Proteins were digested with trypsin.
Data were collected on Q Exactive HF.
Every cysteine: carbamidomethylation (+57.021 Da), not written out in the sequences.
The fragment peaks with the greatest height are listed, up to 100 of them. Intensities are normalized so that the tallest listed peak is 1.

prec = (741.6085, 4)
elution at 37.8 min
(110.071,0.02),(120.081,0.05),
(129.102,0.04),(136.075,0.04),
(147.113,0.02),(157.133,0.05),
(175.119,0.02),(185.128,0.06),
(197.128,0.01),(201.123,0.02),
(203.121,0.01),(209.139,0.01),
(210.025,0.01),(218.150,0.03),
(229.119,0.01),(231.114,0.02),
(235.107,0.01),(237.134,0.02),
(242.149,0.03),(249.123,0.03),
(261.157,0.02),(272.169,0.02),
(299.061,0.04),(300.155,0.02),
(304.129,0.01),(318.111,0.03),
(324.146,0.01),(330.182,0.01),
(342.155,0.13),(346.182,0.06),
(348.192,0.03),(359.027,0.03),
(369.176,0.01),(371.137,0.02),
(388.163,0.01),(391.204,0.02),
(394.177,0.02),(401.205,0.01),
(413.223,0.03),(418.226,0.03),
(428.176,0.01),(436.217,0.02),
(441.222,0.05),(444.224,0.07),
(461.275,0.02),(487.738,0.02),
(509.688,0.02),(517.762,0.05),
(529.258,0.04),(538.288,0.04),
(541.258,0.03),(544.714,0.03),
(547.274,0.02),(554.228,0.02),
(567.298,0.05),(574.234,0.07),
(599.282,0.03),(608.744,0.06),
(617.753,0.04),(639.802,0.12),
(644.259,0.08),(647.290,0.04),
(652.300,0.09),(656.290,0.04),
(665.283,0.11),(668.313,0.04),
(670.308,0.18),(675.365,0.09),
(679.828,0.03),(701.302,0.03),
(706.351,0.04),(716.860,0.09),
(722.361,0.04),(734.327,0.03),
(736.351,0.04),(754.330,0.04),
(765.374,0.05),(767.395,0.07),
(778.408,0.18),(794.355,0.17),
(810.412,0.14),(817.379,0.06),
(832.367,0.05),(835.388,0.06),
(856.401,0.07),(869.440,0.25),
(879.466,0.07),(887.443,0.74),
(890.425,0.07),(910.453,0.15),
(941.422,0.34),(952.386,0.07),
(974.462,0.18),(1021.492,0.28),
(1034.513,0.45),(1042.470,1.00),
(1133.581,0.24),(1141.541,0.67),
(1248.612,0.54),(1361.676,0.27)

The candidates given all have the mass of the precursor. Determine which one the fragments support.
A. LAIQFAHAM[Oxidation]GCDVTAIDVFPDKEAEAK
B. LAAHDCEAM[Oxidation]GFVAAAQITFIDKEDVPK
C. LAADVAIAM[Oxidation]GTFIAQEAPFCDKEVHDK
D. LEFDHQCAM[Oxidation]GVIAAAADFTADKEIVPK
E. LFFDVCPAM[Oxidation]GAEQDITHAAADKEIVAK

A
Matching b and y ions: 16 for A, 2 for B, 2 for C, 1 for D and 3 for E.

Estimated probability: 98%
Fragment annotation: [(110.071, "imm(H)"), (120.081, "imm(F)"), (129.102, "y1-H2O"), (147.113, "y1"), (157.133, "a2"), (185.128, "b2"), (201.123, "y2-NH3"), (218.150, "y2"), (300.155, "internal AID"), (401.205, "y4-NH3"), (418.226, "y4"), (444.224, "y8^2"), (517.762, "y9^2"), (529.258, "y5-H2O"), (541.258, "internal PDKEA"), (547.274, "y5"), (567.298, "y10^2"), (670.308, "internal PDKEAE"), (675.365, "y6"), (716.860, "y13^2"), (767.395, "y14^2"), (869.440, "y8-H2O"), (887.443, "y8"), (974.462, "y18-NH3^2"), (1034.513, "y9"), (1133.581, "y10"), (1248.612, "y11"), (1361.676, "y12")]